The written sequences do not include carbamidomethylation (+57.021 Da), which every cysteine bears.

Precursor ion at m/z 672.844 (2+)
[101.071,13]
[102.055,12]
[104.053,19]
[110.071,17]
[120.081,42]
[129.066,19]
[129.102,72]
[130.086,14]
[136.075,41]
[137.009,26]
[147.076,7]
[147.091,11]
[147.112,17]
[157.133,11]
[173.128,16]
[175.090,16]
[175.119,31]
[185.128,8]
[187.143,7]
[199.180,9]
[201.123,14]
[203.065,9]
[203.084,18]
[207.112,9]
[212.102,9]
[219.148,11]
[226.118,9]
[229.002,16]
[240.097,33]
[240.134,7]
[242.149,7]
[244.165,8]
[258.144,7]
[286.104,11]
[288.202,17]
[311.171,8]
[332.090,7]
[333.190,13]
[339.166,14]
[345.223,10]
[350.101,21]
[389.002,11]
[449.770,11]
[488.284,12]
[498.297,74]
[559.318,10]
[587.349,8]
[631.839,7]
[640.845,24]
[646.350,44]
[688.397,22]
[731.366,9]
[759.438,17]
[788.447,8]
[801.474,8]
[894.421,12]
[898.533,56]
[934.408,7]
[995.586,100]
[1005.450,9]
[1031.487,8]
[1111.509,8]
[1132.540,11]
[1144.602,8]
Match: SDM[Oxidation]PPLTLEGIR
Confidence in the match: 99%
Molecular formula: C57H97N15O20S | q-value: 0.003 | Observed mass: 1343.673 Da
Marked peaks: 102.055 is imm. E; 104.053 is imm. M; 175.119 is y1; 203.065 is b2; 286.104 is b3-CH4SO; 288.202 is y2; 332.090 is b3-H2O; 345.223 is y3; 350.101 is b3; 449.770 is y8 2+; 498.297 is y9 2+; 587.349 is y5; 640.845 is p-CH4SO 2+; 688.397 is y6; 801.474 is y7; 898.533 is y8; 995.586 is y9

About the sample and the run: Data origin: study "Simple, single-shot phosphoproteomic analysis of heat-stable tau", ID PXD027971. The study's record names Macaca mulatta and Rattus norvegicus. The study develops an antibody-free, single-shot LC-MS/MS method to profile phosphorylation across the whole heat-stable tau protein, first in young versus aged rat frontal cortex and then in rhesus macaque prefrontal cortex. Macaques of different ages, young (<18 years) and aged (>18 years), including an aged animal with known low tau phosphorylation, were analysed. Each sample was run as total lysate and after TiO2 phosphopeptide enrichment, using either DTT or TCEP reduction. Recorded for this sample: material: dorsolateral prefrontal cortex; time: 28.6 years of age; age group: aged; extract: heat-stable fraction, total lysate (unenriched). The peptides result from digestion with trypsin. Instrument: Q Exactive.